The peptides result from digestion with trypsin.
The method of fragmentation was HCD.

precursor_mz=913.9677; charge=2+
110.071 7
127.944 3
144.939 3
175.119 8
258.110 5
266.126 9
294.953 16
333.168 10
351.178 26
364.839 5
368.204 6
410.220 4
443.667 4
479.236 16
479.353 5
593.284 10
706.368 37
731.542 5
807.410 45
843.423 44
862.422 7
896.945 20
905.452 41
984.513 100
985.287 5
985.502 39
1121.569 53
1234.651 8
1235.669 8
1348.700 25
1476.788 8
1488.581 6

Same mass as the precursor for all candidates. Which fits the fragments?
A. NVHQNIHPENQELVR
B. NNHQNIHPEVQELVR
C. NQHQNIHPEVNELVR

NVHQNIHPENQELVR, listed as A. Matched b and y ions: 11 for A, 1 for B and 1 for C.

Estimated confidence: 99%
Annotated peaks: immonium H = 110.071, y1 = 175.119, internal QE = 258.110, internal HQ = 266.126, b3-H2O = 333.168, b3 = 351.178, b4 = 479.236, b5 = 593.284, b6 = 706.368, y13++ = 807.410, b7 = 843.423, parent-NH3++ = 905.452, y8 = 984.513, y9 = 1121.569, y10 = 1234.651, y11 = 1348.700